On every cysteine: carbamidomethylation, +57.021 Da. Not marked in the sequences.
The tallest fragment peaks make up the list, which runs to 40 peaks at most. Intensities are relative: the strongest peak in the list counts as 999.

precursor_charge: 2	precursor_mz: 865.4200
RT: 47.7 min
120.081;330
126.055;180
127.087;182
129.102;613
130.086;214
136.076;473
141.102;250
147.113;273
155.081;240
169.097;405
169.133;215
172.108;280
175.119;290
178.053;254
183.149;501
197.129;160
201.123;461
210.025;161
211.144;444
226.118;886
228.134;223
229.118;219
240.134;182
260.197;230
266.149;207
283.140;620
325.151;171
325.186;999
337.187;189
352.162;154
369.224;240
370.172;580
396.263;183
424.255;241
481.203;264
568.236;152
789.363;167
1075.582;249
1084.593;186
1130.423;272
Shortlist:
  DLESCHDMAALNILK (90%)
Modified residues: only the fixed ones; Formula: C72H120N20O25S2; Calculated monoisotopic mass: 1728.8175 Da; Matched intensity: 18%; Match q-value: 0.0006; Measured neutral mass: 1728.825 Da
Marked peaks:
y1-H2O: 129.102
y1-NH3: 130.086
y1: 147.113
a2: 201.123
b2: 229.118
y2: 260.197
b10: 1130.423

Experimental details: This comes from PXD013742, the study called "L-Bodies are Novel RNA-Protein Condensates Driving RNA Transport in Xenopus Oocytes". The sample originates from Xenopus laevis. The digestion used trypsin. Instrument for these spectra: Q Exactive.